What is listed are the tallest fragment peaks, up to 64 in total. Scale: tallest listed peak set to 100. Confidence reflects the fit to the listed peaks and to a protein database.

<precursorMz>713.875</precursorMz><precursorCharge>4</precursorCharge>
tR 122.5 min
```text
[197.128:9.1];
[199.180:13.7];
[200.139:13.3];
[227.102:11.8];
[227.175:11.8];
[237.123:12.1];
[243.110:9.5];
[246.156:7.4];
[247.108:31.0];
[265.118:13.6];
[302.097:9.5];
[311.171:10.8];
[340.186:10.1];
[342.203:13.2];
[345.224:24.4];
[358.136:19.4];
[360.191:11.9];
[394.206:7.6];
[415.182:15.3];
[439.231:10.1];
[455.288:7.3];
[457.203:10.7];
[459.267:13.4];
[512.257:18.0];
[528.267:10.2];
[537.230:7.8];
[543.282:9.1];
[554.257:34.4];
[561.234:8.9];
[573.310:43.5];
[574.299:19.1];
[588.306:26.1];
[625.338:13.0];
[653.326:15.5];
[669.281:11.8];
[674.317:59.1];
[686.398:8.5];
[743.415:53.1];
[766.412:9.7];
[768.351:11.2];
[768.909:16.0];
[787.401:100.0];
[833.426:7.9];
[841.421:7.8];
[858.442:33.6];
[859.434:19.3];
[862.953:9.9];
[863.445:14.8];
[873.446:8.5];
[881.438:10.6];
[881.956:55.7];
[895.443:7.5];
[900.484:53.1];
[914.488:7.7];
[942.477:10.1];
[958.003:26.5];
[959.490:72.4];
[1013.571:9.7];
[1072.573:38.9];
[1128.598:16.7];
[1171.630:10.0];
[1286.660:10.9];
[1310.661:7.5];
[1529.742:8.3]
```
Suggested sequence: MKDDAIIILDPVNQDVITDGLNNGIR - very high
Formula: C122H206N34O42S; Theoretical neutral mass: 2851.4750 Da; Bond coverage: 16 of 25; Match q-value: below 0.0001; Species: Escherichia coli; Measured neutral mass: 2851.471 Da
Ions assigned: y_3 +GIR at 345.224, y_4 +N at 459.267, y_5 +N at 573.310, y_6 +L at 686.398, y_7 +G at 743.415, y_8 +D at 858.442, y_9 +T at 959.490, y_10 +I at 1072.573, y_12 +DV at 1286.660, y_16++ at 862.953, b_5 at 561.234, b_6 +I at 674.317, b_7 +I at 787.401, b_7++ at 394.206, b_8 +I at 900.484, b_9 +L at 1013.571, b_10 +D at 1128.598, b_15++ at 841.421, b_16-H2O++ at 881.956, int(PV) at 197.128, int(II-CO) at 199.180, int(II) at 227.175, int(NQ) at 243.110, int(DDA) at 302.097, int(PVN) at 311.171, int(ILD) at 342.203, int(NQD) at 358.136, int(DDAI) at 415.182, int(PVNQ) at 439.231, int(IILD) at 455.288, int(VNQD) at 457.203, int(PVNQD) at 554.257, int(PVNQDV) at 653.326

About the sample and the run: Organisms in this study: Escherichia coli and Bacillus subtilis subsp. subtilis 6051-HGW. Cell pellets lysed in SDS/DTT buffer at 95 °C, FASP tryptic digestion; 400-800 ng peptides on C18 precolumn and 50 cm PepMap C18 column, 140 min gradient, Q Exactive Plus, MS1 resolution 70,000, data-dependent MS/MS. Protease for the digest: trypsin. Mass spectrometer: Q Exactive Plus. Fragmentation method: HCD.